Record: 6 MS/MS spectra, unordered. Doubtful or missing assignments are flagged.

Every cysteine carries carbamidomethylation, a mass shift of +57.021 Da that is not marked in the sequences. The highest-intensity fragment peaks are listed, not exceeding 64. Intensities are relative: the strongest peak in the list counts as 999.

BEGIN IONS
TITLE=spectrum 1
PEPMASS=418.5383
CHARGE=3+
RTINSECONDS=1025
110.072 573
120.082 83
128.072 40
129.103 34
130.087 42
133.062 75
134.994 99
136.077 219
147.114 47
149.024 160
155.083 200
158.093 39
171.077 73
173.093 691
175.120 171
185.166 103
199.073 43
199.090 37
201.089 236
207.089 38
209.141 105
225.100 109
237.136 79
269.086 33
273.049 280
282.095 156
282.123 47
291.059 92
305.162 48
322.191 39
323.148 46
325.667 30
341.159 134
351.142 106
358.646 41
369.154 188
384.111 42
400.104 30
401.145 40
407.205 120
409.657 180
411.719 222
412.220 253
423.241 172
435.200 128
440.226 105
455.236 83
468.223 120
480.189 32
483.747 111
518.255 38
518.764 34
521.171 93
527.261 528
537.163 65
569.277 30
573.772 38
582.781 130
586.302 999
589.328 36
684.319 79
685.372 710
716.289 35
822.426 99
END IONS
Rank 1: AESGSHVYTFR
Conf.: 0.99
Theoretical neutral mass: 1252.5836 Da
Precursor mass error: +7.5 ppm
Intensity explained: 64%
Precursor neutral mass: 1252.593 Da
Peaks accounted for: 110.072 = H immonium; 120.082 = F immonium; 136.077 = Y immonium; 158.093 = y(1)-NH3; 173.093 = a(2); 175.120 = y(1); 201.089 = b(2); 207.089 = int SH-H2O; 209.141 = int HV-CO; 225.100 = int SH; 237.136 = int HV; 282.123 = int GSH; 305.162 = y(2)-NH3; 322.191 = y(2); 369.154 = int SGSH; 411.719 = y(6)++; 423.241 = y(3); 455.236 = y(7)++; 483.747 = y(8)++; 518.255 = y(9)-H2O++; 527.261 = y(9)++; 569.277 = y(4)-NH3; 582.781 = y(10)-H2O++; 586.302 = y(4); 685.372 = y(5); 822.426 = y(6)

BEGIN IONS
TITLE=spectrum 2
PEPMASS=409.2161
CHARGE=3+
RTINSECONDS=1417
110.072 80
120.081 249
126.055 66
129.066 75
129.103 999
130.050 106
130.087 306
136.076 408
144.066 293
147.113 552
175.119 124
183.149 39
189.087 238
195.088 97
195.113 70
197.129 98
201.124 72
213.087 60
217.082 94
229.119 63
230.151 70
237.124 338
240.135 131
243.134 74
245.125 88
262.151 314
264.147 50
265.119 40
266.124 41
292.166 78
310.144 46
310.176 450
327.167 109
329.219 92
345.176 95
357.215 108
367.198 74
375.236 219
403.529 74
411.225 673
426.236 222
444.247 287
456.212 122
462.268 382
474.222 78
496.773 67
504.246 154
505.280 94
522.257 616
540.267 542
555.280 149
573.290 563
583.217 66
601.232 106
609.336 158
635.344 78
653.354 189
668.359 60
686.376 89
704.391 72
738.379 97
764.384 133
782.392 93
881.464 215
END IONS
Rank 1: DTKVELETYK
Conf.: 0.99
Theoretical neutral mass: 1224.6238 Da
Precursor mass error: +2.2 ppm
Intensity explained: 69%
Protein's organism: Homo sapiens
Precursor neutral mass: 1224.626 Da
Peaks accounted for: 129.103 = y(1)-H2O; 130.087 = y(1)-NH3; 136.076 = Y immonium; 147.113 = y(1); 189.087 = a(2); 201.124 = int VE-CO; 217.082 = b(2); 229.119 = int VE; 230.151 = int TK; 237.124 = int TY-CO; 243.134 = int EL; 265.119 = int TY; 292.166 = y(2)-H2O; 310.176 = y(2); 327.167 = b(3)-H2O; 329.219 = int TKV; 345.176 = b(3); 357.215 = int KVE; 411.225 = y(3); 426.236 = b(4)-H2O; 444.247 = b(4); 496.773 = y(8)-NH3++; 505.280 = y(8)++; 522.257 = y(4)-H2O; 540.267 = y(4); 555.280 = b(5)-H2O; 573.290 = b(5); 635.344 = y(5)-H2O; 653.354 = y(5); 668.359 = b(6)-H2O; 686.376 = b(6); 764.384 = y(6)-H2O; 782.392 = y(6); 881.464 = y(7)

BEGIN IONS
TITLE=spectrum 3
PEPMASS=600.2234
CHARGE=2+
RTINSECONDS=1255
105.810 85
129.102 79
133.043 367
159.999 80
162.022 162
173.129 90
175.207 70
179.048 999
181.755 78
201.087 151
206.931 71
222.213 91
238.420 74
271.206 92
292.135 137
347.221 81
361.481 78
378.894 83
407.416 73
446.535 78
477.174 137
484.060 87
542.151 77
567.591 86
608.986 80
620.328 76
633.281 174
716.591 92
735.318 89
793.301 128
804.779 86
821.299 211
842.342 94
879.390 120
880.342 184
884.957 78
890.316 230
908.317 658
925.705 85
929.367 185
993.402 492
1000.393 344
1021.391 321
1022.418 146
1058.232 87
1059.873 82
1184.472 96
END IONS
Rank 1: Q[Deamidated]YNCEPDLC
Conf.: 0.80
Precursor neutral mass: 1198.432 Da
Peaks accounted for: 133.043 = C(cam) immonium; 179.048 = y(1); 292.135 = y(2); 793.301 = y(6); 890.316 = b(7)-H2O; 908.317 = b(7); 993.402 = a(8); 1021.391 = b(8)

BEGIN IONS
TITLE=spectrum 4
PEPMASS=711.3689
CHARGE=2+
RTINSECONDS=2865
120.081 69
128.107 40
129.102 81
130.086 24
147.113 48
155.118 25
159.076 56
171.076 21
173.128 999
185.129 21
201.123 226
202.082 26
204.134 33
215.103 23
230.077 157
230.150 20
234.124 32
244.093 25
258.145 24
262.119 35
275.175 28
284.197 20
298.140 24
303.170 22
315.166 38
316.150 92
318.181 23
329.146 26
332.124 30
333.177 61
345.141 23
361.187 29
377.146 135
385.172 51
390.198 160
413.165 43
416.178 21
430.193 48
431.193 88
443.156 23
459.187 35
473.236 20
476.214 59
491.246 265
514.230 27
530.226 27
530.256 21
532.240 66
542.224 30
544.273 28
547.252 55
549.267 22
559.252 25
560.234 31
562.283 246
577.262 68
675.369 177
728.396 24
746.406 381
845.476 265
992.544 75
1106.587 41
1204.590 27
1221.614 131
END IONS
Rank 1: TVDNFVALATGEKG
Conf.: 0.99
Theoretical neutral mass: 1420.7198 Da
Precursor mass error: +2.4 ppm
Intensity explained: 84%
Protein's organism: Homo sapiens
Precursor neutral mass: 1420.723 Da
Peaks accounted for: 120.081 = F immonium; 159.076 = int TG; 173.128 = a(2); 185.129 = int AL; 201.123 = b(2); 202.082 = int DN-CO; 204.134 = y(2); 215.103 = int VD; 230.077 = int DN; 230.150 = int EK-CO; 234.124 = int NF-CO; 258.145 = int EK; 262.119 = int NF; 284.197 = int VAL; 298.140 = b(3)-H2O; 315.166 = y(3)-H2O; 316.150 = b(3); 318.181 = int FVA; 329.146 = int VDN; 333.177 = y(3); 361.187 = int NFV; 377.146 = int DNF; 390.198 = y(4); 413.165 = b(4)-NH3; 430.193 = b(4); 473.236 = y(5)-H2O; 476.214 = int VDNF; 491.246 = y(5); 544.273 = y(6)-H2O; 549.267 = a(5); 559.252 = b(5)-H2O; 560.234 = b(5)-NH3; 562.283 = y(6); 577.262 = b(5); 675.369 = y(7); 728.396 = y(8)-H2O; 746.406 = y(8); 845.476 = y(9); 992.544 = y(10); 1106.587 = y(11); 1204.590 = y(12)-NH3; 1221.614 = y(12)

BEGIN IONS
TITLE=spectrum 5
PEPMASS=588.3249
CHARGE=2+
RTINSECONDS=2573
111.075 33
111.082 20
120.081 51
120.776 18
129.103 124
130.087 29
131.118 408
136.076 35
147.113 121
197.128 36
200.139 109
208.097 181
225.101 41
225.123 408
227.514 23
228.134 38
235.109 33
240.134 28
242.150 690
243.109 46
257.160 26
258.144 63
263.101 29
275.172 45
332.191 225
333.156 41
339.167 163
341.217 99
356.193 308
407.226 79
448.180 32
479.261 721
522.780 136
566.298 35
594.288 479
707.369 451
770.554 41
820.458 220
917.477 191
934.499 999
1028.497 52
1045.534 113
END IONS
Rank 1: LQNLIDFGQK
Conf.: 0.99
Theoretical neutral mass: 1174.6346 Da
Precursor mass error: +0.5 ppm
Intensity explained: 85%
Protein's organism: Homo sapiens
Precursor neutral mass: 1174.635 Da
Peaks accounted for: 120.081 = F immonium; 129.103 = y(1)-H2O; 130.087 = y(1)-NH3; 147.113 = y(1); 200.139 = int NL-CO; 225.123 = b(2)-NH3; 228.134 = int NL; 235.109 = int DF-CO; 242.150 = b(2); 243.109 = int QN; 257.160 = y(2)-H2O; 258.144 = y(2)-NH3; 263.101 = int DF; 275.172 = y(2); 332.191 = y(3); 333.156 = int FGQ; 339.167 = b(3)-NH3; 341.217 = int NLI; 356.193 = b(3); 448.180 = int DFGQ; 479.261 = y(4); 522.780 = y(9)-H2O++; 594.288 = y(5); 707.369 = y(6); 820.458 = y(7); 917.477 = y(8)-NH3; 934.499 = y(8); 1045.534 = y(9)-NH3

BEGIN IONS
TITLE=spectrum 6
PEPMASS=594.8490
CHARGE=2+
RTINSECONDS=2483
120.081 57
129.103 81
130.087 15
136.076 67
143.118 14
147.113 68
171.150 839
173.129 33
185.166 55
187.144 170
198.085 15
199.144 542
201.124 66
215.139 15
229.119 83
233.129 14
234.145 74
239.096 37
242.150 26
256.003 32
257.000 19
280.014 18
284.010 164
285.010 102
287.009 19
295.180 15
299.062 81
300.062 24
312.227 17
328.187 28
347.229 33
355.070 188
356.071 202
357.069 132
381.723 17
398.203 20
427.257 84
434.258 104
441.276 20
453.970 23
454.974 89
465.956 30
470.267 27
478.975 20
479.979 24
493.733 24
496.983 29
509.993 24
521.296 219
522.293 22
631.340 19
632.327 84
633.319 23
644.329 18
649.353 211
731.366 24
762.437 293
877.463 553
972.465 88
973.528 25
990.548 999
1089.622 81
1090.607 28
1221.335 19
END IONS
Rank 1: VVIDIQSSLSK
Conf.: 0.99
Theoretical neutral mass: 1187.6762 Da
Precursor mass error: +6.1 ppm
Intensity explained: 70%
Protein's organism: Homo sapiens
Precursor neutral mass: 1187.683 Da
Peaks accounted for: 129.103 = y(1)-H2O; 130.087 = y(1)-NH3; 147.113 = y(1); 171.150 = a(2); 173.129 = int SL-CO; 199.144 = b(2); 201.124 = int SL; 229.119 = int ID; 234.145 = y(2); 242.150 = int IQ; 312.227 = b(3); 328.187 = int VID; 347.229 = y(3); 381.723 = y(7)++; 427.257 = b(4); 434.258 = y(4); 521.296 = y(5); 631.340 = y(6)-H2O; 632.327 = y(6)-NH3; 649.353 = y(6); 762.437 = y(7); 877.463 = y(8); 973.528 = y(9)-NH3; 990.548 = y(9); 1089.622 = y(10)

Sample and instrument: organism=Homo sapiens. MS/MS fragmentation: HCD.